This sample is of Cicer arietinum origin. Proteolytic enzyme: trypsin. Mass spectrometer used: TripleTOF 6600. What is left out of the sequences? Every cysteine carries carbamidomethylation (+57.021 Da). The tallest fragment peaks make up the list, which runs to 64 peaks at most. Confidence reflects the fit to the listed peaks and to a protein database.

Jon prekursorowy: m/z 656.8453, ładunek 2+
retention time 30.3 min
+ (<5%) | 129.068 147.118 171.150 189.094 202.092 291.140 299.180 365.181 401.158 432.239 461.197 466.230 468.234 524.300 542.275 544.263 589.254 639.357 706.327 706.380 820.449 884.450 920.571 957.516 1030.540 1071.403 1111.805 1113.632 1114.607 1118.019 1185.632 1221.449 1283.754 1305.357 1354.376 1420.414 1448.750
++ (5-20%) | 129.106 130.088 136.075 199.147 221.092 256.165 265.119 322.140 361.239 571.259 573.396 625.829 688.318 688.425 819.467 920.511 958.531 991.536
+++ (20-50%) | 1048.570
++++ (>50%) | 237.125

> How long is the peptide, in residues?
Peptide length = 12 residues.

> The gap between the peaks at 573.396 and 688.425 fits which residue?
The difference is 115.029, which corresponds to aspartate (D), residue mass 115.027.

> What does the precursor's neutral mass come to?
1311.676 Da, obtained as 2 × (m/z − 1.00728).

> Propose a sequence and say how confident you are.
TYGATMDLVTLK
Confidence: 0.99
Also possible: nothing close

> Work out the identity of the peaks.
mz,ion
130.088,y1-NH3+
136.075,Imm-Y
221.092,int. YG
237.125,a2+
265.119,b2+
322.140,b3+
361.239,y3+
573.396,y5+
688.425,y6+
819.467,y7+
920.511,y8+
991.536,y9+
1048.570,y10+